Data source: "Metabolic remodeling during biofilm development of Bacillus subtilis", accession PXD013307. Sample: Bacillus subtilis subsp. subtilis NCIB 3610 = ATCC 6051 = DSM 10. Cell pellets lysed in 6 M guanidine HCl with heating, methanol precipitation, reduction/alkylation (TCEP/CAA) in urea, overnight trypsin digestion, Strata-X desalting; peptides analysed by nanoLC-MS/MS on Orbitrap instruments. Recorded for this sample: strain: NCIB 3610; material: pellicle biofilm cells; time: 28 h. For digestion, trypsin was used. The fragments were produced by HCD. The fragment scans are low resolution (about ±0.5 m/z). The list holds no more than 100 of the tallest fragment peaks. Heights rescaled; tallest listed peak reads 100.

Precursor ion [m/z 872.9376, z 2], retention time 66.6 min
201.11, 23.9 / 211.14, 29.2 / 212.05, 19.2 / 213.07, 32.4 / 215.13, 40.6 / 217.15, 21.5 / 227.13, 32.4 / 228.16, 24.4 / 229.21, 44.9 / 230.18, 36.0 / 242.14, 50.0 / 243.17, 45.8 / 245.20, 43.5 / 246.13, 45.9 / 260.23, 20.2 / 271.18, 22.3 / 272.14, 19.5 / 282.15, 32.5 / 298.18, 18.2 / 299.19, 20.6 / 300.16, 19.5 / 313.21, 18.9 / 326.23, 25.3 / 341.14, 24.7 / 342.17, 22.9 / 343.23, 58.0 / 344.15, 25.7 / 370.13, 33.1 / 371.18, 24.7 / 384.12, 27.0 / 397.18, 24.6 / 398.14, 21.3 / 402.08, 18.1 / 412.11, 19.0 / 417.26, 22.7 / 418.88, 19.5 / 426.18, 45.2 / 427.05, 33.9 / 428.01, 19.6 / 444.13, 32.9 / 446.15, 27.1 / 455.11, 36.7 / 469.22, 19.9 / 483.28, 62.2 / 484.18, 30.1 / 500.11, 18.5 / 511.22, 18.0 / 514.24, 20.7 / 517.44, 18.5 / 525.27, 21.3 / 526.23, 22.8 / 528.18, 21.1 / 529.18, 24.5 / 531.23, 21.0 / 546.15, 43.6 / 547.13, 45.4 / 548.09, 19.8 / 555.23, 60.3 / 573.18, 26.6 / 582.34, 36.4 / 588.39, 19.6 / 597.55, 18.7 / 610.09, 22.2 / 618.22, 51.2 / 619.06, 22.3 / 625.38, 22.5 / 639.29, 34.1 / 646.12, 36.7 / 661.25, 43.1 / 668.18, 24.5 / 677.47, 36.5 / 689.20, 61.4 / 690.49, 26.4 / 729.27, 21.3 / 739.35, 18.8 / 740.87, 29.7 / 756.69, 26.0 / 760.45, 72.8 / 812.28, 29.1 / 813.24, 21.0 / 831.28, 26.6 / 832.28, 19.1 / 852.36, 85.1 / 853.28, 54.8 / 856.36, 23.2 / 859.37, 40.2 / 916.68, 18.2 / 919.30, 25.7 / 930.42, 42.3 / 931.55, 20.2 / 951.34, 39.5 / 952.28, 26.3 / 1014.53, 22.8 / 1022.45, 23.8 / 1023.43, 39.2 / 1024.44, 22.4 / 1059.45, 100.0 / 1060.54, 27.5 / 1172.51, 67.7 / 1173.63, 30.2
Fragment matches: 417.26 [y3], 546.15 [y4], 661.25 [y5], 760.45 [y6], 859.37 [y7], 930.42 [y8], 1059.45 [y9], 1172.51 [y10], 215.13 [b2], 343.23 [b3], 444.13 [b4], 573.18 [b5], 528.18 [y4-H2O], 529.18 [y4-NH3], 426.18 [b4-H2O], 668.18 [b6-H2O], 931.55 [y8 M+1], 1060.54 [y9 M+1], 1173.63 [y10 M+1]
First choice: DVQTEIEAVVDEIER
Estimated confidence: confident
Modified residues: none | Monoisotopic mass: 1743.8527 Da | Mass error: +4.6 ppm | Explained intensity: 25% | Bonds covered: 11 of 14 | Protein's organism: Bacillus subtilis